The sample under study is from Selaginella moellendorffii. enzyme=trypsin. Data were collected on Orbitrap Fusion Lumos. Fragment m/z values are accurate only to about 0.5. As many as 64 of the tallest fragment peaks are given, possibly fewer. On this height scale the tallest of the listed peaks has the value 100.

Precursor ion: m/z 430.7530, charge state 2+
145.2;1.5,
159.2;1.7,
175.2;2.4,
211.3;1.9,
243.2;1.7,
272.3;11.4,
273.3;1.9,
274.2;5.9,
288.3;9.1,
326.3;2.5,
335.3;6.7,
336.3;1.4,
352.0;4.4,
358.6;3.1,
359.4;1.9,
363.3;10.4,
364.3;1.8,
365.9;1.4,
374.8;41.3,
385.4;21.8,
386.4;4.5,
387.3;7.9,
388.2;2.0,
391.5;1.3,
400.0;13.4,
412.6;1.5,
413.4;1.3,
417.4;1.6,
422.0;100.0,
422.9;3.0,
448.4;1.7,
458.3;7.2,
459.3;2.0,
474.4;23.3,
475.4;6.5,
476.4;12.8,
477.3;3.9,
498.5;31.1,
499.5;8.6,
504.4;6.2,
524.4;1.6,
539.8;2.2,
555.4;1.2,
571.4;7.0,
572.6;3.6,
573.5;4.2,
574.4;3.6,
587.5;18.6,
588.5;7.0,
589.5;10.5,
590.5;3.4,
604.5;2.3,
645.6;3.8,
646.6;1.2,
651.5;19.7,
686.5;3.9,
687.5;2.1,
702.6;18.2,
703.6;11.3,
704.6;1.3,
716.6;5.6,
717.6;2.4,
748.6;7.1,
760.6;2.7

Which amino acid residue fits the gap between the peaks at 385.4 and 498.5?
The spacing comes out at 113.1. That corresponds to leucine or isoleucine (L/I), residue mass 113.1.

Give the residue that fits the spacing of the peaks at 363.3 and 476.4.
The gap amounts to 113.1; the matching residue is leucine or isoleucine (L/I) at residue mass 113.1.

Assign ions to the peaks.
175.2 is y1 +R, 272.3 is y2 +P, 385.4 is y3 +L, 498.5 is y4 +L, 645.6 is y5 +F, 702.6 is y6 +G, 363.3 is b4, 476.4 is b5 +L, 589.5 is b6 +L, 686.5 is b7 +P, 458.3 is b5-H2O, 571.4 is b6-H2O, 335.3 is a4, 422.0 is prec-H2O++, 364.3 is b4 isotope, 386.4 is y3 isotope, 459.3 is b5-H2O isotope, 477.3 is b5 isotope, 499.5 is y4 isotope, 590.5 is b6 isotope, 646.6 is y5 isotope, 687.5 is b7 isotope

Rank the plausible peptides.
GTGFLLPR (very strong, 99%)

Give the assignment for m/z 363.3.
m/z 363.3 is due to b4, that is, the first 4 residues (GTGF), charge 1+.

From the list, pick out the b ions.
b4, b5, b6 and b7.

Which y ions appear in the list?
y1, y2, y3, y4, y5 and y6.